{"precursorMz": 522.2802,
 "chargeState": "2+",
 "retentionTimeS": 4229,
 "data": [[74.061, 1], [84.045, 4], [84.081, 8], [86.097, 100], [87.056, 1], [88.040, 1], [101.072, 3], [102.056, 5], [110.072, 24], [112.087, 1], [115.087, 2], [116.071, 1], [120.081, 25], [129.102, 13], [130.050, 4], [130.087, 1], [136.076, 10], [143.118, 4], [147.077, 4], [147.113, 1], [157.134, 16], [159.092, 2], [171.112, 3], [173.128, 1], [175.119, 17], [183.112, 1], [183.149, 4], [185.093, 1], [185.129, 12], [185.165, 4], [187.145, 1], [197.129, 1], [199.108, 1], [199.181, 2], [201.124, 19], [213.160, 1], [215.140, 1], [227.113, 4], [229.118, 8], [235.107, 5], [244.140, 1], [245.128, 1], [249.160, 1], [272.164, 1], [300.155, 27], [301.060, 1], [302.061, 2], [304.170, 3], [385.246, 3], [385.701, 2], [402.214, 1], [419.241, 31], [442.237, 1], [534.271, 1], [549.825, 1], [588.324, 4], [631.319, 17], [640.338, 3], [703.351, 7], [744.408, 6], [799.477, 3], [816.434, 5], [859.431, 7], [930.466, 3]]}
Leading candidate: LADLPDPFR
Posterior probability: 99%
Other possibilities: -
Modified residues: none
Bonds covered: 7 of 8
Protein: Single-stranded-DNA-specific exonuclease RecJ (recJ, Q1D3B9)
Residues: 52-60
Measured neutral mass: 1042.546 Da
Fragment matches: 175.119 is y1, 419.241 is y3, 534.271 is y4, 631.319 is y5, 744.408 is y6, 859.431 is y7, 930.466 is y8, 185.129 is b2, 300.155 is b3, 402.214 is y3-NH3, 157.134 is a2, 201.124 is int(DL-CO), 229.118 is int(DL), 245.128 is int(PF), 86.097 is Imm-L/I, 88.040 is Imm-D, 112.087 is Imm-R-NH3, 120.081 is Imm-F

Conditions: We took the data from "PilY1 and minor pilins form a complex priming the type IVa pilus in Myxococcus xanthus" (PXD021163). Sample source (organism): Myxococcus xanthus DK 1622. Cells lysed in 2% SLS at 95 °C, reduced (TCEP), alkylated (iodoacetamide), acetone precipitated, trypsin digested, C18 desalted; nanoLC C18 120 min gradient on Q Exactive Plus, data-dependent MS/MS, label-free quantification (iBAQ). Sample details: strain: DK1622 derivative. Cleavage enzyme: trypsin.